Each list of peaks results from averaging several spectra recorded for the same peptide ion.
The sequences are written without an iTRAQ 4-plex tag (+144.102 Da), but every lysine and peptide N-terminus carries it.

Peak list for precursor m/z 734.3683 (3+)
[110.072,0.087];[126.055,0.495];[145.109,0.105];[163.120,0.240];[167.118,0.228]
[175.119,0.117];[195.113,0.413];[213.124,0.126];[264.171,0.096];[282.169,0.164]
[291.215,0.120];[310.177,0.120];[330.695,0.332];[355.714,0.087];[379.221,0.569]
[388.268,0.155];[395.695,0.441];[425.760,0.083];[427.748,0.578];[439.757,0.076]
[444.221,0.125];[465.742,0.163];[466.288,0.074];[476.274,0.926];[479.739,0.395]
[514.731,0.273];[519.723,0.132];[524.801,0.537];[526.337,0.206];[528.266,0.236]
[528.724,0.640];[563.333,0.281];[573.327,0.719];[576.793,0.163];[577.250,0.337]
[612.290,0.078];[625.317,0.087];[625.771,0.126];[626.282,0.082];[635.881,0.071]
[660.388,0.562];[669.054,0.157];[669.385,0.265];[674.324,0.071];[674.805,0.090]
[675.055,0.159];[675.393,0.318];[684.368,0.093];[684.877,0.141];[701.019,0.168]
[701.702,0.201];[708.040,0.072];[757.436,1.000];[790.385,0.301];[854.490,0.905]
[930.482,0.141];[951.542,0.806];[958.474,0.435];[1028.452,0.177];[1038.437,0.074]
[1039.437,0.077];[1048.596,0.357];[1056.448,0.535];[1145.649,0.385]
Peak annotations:
* 175.119 = y1
* 563.333 = y5
* 282.169 = y5^2
* 660.388 = y6
* 330.695 = y6^2
* 757.436 = y7
* 379.221 = y7^2
* 854.490 = y8
* 427.748 = y8^2
* 951.542 = y9
* 476.274 = y9^2
* 1048.596 = y10
* 524.801 = y10^2
* 1145.649 = y11
* 573.327 = y11^2
* 1056.448 = b7
* 528.724 = b7^2
* 577.250 = b8^2
* 526.337 = b3-98
* 790.385 = b5-98
* 395.695 = b5-98^2
* 444.221 = b6-98^2
* 958.474 = b7-98
* 1038.437 = b7-18
* 479.739 = b7-98^2
* 519.723 = b7-18^2
* 528.266 = b8-98^2
* 576.793 = b9-98^2
* 625.317 = b10-98^2
* 1028.452 = a7
* 167.118 = internal-PP-28
* 195.113 = internal-PP
* 145.109 = tag ion
* 1039.437 = b7-18 isotope
Leading candidate: RRS(+79.97)PS(+79.97)PAPPPPPPPPPPR
P(correct): 99%
Mods: phosphorylation on S3 and phosphorylation on S5 | Share of listed intensity explained: 75% | Bond coverage: 8 of 17 | Protein: Serine/arginine repetitive matrix protein 1 (Srrm1, Q52KI8) | Species: Mus musculus

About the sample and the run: The sample comes from Mus musculus. MS2 fragmentation method: HCD.